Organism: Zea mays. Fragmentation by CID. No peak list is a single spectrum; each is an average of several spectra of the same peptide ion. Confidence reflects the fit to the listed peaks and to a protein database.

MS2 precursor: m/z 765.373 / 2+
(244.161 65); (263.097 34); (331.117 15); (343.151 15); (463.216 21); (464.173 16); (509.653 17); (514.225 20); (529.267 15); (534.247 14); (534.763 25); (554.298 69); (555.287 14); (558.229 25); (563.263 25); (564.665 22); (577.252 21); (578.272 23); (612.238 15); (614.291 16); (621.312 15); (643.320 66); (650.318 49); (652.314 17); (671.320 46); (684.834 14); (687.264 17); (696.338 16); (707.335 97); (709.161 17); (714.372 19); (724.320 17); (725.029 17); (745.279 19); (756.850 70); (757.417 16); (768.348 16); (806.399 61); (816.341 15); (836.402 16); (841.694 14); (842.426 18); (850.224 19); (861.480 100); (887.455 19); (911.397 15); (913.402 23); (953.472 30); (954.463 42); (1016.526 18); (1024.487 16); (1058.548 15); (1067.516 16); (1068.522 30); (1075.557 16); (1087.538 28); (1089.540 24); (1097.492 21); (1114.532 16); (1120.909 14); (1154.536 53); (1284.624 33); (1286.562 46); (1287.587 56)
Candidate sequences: {"DFLSNFVGPHGDPK": "99%"}
Backbone bonds with an ion: 9 of 13 | Stretches of unproven order: D1-F2, P9-H10, G11-D12, P13-K14
Annotated peaks: y2 244.16 | b2 263.10 | b4 463.22 | y10++ 534.25 | b5 577.25 | y6 650.32 | y7 707.34 | b6 724.32 | parent-NH3++ 756.85 | y8 806.40 | y9 953.47 | y10 1067.52 | b10-NH3 1097.49 | b10 1114.53 | y11 1154.54 | b12 1286.56